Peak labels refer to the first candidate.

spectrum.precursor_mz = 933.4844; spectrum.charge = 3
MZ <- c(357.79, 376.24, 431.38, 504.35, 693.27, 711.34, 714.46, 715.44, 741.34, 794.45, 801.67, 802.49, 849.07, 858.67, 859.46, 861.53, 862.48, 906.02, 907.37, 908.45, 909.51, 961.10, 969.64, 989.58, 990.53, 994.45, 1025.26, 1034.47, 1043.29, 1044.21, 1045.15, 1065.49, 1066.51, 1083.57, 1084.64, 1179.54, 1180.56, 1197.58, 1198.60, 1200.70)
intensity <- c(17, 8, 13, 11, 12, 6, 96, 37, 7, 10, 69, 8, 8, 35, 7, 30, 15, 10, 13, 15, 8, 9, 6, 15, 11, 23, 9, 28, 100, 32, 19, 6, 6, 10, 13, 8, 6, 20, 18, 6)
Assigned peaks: y(1) = 376.24; y(2) = 504.35; y(4) = 714.46; y(4)++ = 357.79; y(5) = 861.53; y(5)++ = 431.38; y(6) = 989.58; y(12)++ = 801.67; y(13)++ = 858.67; y(16)++ = 994.45; b(7) = 711.34; b(11) = 1083.57; b(12) = 1197.58; b(17)++ = 849.07; b(19)++ = 969.64; b(20)++ = 1043.29; y(7)-H2O = 1084.64; b(7)-H2O = 693.27; b(8)-H2O = 794.45; b(9)-H2O = 907.37; b(9)-NH3 = 908.45; b(11)-H2O = 1065.49; b(11)-NH3 = 1066.51; b(12)-H2O = 1179.54; y(4) isotope = 715.44; y(5) isotope = 862.48; b(9)-NH3 isotope = 909.51; y(6) isotope = 990.53; b(12) isotope = 1198.60
Match: NTPSPDVTLGTNPGTEDIQFPIQK(+229.16) 90%
Monoisotopic mass: 2797.4337 Da
Precursor error: -0.8 ppm
Matched intensity: 82%
Cleavages seen: 10 of 23
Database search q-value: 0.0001
Protein match: SURP and G-patch domain-containing protein 2 (SUGP2, Q8IX01)
Measured neutral mass: 2797.431 Da
Order not fixed by the main ion series: N1-V7, L9-T11, P13-D17, P21-I22

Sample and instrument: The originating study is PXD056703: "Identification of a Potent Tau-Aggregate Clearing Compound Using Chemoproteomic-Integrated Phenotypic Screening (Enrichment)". Sample origin: Homo sapiens. The sample: strain: SH-SY5Y; material: cell lysate; extract: streptavidin enrichment of probe-labelled proteins. Digestion enzyme: trypsin. Note that the data were acquired on Orbitrap Fusion Lumos with CID fragmentation. Fragments were measured at unit resolution, so match them within 0.5 m/z.